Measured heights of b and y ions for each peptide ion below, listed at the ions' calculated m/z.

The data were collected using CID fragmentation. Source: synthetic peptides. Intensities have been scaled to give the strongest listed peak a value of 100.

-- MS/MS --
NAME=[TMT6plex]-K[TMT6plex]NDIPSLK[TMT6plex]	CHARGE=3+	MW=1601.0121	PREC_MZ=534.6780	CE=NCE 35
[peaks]
#1 294.218;1.0 b1 2+
#2 337.226;6.0 y4 2+
#3 351.239;2.0 b2 2+
#4 376.276;4.0 y1
#5 408.753;100.0 b3 2+
#6 451.281;1.0 y6 2+
#7 465.295;41.0 b4 2+
#8 489.360;3.0 y2
#9 513.821;3.0 b5 2+
#10 557.337;3.0 b6 2+
#11 576.392;4.0 y3
#12 613.879;2.0 b7 2+
#13 673.445;32.0 y4
#14 786.529;21.0 y5
#15 816.498;2.0 b3
#16 929.582;3.0 b4

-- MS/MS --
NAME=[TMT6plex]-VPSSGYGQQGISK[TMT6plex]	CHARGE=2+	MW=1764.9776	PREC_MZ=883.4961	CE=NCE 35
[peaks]
#1 329.239;29.0 b1
#2 376.276;7.0 y1
#3 463.308;21.0 y2
#4 513.323;2.0 b3
#5 576.392;7.0 y3
#6 600.355;2.0 b4
#7 627.338;2.0 y10 2+
#8 633.413;19.0 y4
#9 657.377;3.0 b5
#10 719.380;61.0 y12 2+
#11 761.472;11.0 y5
#12 820.440;6.0 b6
#13 946.552;16.0 y7
#14 1005.520;5.0 b8
#15 1109.615;5.0 y8
#16 1133.579;4.0 b9
#17 1166.637;9.0 y9
#18 1190.600;4.0 b10
#19 1253.669;5.0 y10
#20 1303.684;8.0 b11
#21 1340.701;2.0 y11
#22 1390.716;3.0 b12
#23 1437.754;100.0 y12

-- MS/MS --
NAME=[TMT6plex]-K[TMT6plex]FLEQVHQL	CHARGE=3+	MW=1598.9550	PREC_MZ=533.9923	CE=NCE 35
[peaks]
#1 260.160;5.4 y2
#2 294.218;1.8 b1 2+
#3 367.752;1.8 b2 2+
#4 397.219;5.4 y3
#5 424.294;3.6 b3 2+
#6 488.815;10.7 b4 2+
#7 496.288;58.9 y4
#8 552.845;25.0 b5 2+
#9 602.379;98.2 b6 2+
#10 670.908;100.0 b7 2+
#11 734.497;5.4 b2
#12 734.937;3.6 b8 2+
#13 1203.750;3.6 b6

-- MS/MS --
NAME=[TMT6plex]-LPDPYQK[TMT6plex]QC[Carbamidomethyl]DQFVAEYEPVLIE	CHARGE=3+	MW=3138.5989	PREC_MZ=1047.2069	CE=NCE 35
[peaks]
#1 555.334;3.0 b3
#2 570.350;7.0 y5
#3 650.887;1.0 b7 2+
#4 699.392;3.0 y6
#5 714.916;2.0 b8 2+
#6 794.932;1.0 b9 2+
#7 815.450;1.0 b5
#8 852.445;4.0 b10 2+
#9 862.456;2.0 y7
#10 916.474;5.0 b11 2+
#11 990.008;10.0 b12 2+
#12 991.498;3.0 y8
#13 1062.535;1.0 y9
#14 1075.061;14.0 b14 2+
#15 1139.583;13.0 b15 2+
#16 1221.114;31.0 b16 2+
#17 1285.635;100.0 b17 2+
#18 1308.672;2.0 y11
#19 1383.696;17.0 b19 2+
#20 1399.183;2.0 y21 2+
#21 1440.238;19.0 b20 2+

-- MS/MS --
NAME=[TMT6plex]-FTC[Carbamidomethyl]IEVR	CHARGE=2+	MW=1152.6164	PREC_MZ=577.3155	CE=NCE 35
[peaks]
#1 175.119;4.0 y1
#2 274.187;48.0 y2
#3 377.239;5.0 b1
#4 478.286;2.0 b2
#5 516.314;1.0 y4
#6 638.317;10.0 b3
#7 676.345;3.0 y5
#8 751.401;12.0 b4
#9 777.392;9.0 y6
#10 880.444;100.0 b5
#11 979.512;11.0 b6

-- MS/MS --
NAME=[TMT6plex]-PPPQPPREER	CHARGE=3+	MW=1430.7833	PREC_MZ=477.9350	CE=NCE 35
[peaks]
#1 175.119;16.0 y1
#2 304.162;51.0 y2
#3 327.223;6.0 b1
#4 392.209;7.0 y6 2+
#5 424.276;3.0 b2
#6 433.204;2.0 y3
#7 456.238;4.0 y7 2+
#8 500.301;8.0 b7 2+
#9 504.765;5.0 y8 2+
#10 553.291;19.0 y9 2+
#11 564.822;100.0 b8 2+
#12 629.343;37.0 b9 2+
#13 649.387;17.0 b4
#14 686.358;1.0 y5
#15 783.411;4.0 y6
#16 1008.522;1.0 y8
#17 1105.575;2.0 y9

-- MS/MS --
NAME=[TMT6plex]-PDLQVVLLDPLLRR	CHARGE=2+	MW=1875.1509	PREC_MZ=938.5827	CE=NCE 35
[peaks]
#1 442.250;10.0 b2
#2 498.322;17.0 y8 2+
#3 555.334;3.0 b3
#4 654.441;66.0 y5
#5 683.393;6.0 b4
#6 717.961;15.0 y12 2+
#7 769.468;2.0 y6
#8 775.475;2.0 y13 2+
#9 782.461;11.0 b5
#10 851.527;5.0 b13 2+
#11 881.529;12.0 b6
#12 882.552;7.0 y7
#13 994.613;8.0 b7
#14 995.636;4.0 y8
#15 1094.704;1.0 y9
#16 1107.698;8.0 b8
#17 1222.724;100.0 b9
#18 1434.916;5.0 y12
#19 1702.047;6.0 b13

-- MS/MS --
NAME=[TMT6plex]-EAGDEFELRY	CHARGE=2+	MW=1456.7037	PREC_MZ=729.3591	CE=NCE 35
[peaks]
#1 338.182;2.0 y2
#2 359.213;15.0 b1
#3 364.192;1.0 y5 2+
#4 430.250;8.0 b2
#5 451.266;65.0 y3
#6 487.271;4.0 b3
#7 580.309;2.0 y4
#8 602.298;100.0 b4
#9 638.822;51.0 b9 2+
#10 731.341;7.0 b5
#11 856.420;68.0 y6
#12 878.409;19.0 b6
#13 971.447;2.0 y7
#14 1007.452;86.0 b7
#15 1028.468;10.0 y8
#16 1099.505;19.0 y9
#17 1120.536;11.0 b8

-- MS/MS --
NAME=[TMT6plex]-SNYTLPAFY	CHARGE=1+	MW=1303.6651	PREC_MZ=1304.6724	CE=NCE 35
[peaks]
#1 431.245;4.0 b2
#2 497.239;1.0 y4
#3 594.308;14.0 b3
#4 695.356;37.0 b4
#5 808.440;100.0 b5
#6 905.493;4.0 b6
#7 976.530;22.0 b7
#8 1123.599;48.0 b8

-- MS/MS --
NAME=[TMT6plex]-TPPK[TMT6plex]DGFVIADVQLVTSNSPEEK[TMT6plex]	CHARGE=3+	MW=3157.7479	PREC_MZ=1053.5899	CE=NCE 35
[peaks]
#1 331.218;2.0 b1
#2 376.276;5.9 y1
#3 499.308;15.7 b5 2+
#4 505.318;3.9 y2
#5 601.353;2.0 b7 2+
#6 650.887;5.9 b8 2+
#7 707.429;5.9 b9 2+
#8 730.893;3.9 y11 2+
#9 731.414;37.3 y4
#10 742.948;11.8 b10 2+
#11 800.461;51.0 b11 2+
#12 818.446;21.6 y5
#13 849.995;23.5 b12 2+
#14 882.581;3.9 b4
#15 914.024;21.6 b13 2+
#16 932.489;21.6 y6
#17 970.567;62.7 b14 2+
#18 979.536;3.9 y16 2+
#19 997.608;11.8 b5
#20 1019.521;25.5 y7
#21 1020.101;100.0 b15 2+
#22 1070.625;21.6 b16 2+
#23 1114.141;11.8 b17 2+
#24 1120.568;43.1 y8
#25 1171.162;23.5 b18 2+
#26 1201.698;5.9 b7
#27 1214.678;43.1 b19 2+
#28 1219.637;19.6 y9
#29 1300.767;3.9 b8
#30 1327.726;3.9 b21 2+
#31 1332.721;7.8 y10
#32 1392.247;9.8 b22 2+
#33 1413.851;2.0 b9
#34 1414.776;9.8 y22 2+
#35 1460.779;3.9 y11
#36 1484.888;2.0 b10
#37 1559.848;5.9 y12
#38 1599.915;2.0 b11
#39 1674.875;2.0 y13
#40 1698.983;2.0 b12

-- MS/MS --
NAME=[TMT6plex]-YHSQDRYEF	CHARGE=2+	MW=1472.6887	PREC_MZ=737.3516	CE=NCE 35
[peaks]
#1 365.164;8.0 y5 2+
#2 373.195;1.0 b4 2+
#3 393.234;18.0 b1
#4 429.193;3.0 y6 2+
#5 430.709;7.0 b5 2+
#6 458.192;1.0 y3
#7 508.759;29.0 b6 2+
#8 530.292;19.0 b2
#9 541.239;7.0 y8 2+
#10 590.291;14.0 b7 2+
#11 614.293;59.0 y4
#12 617.324;10.0 b3
#13 654.812;100.0 b8 2+
#14 745.383;5.0 b4
#15 857.379;5.0 y6
#16 860.410;57.0 b5
#17 944.411;19.0 y7
#18 1016.511;1.0 b6
#19 1081.470;29.0 y8

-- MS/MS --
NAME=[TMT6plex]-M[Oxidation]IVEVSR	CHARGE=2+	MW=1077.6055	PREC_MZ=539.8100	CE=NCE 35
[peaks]
#1 175.119;31.0 y1
#2 262.151;4.0 y2
#3 361.219;55.0 y3
#4 377.206;19.0 b1
#5 490.262;1.0 y4
#6 490.290;21.0 b2
#7 589.330;38.0 y5
#8 702.414;48.0 y6
#9 718.401;100.0 b4
#10 817.469;33.0 b5
#11 904.501;27.0 b6

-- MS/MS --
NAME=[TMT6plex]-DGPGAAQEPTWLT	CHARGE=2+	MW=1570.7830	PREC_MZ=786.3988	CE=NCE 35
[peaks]
#1 345.197;5.7 b1
#2 402.219;1.9 b2
#3 556.293;1.9 b4
#4 617.329;45.3 y5
#5 627.330;17.0 b5
#6 698.367;13.2 b6
#7 746.372;17.0 y6
#8 826.426;30.2 b7
#9 874.430;7.6 y7
#10 945.468;7.6 y8
#11 955.468;100.0 b8
#12 1153.569;17.0 b10
#13 1170.579;1.9 y11
#14 1227.600;1.9 y12
#15 1339.648;17.0 b11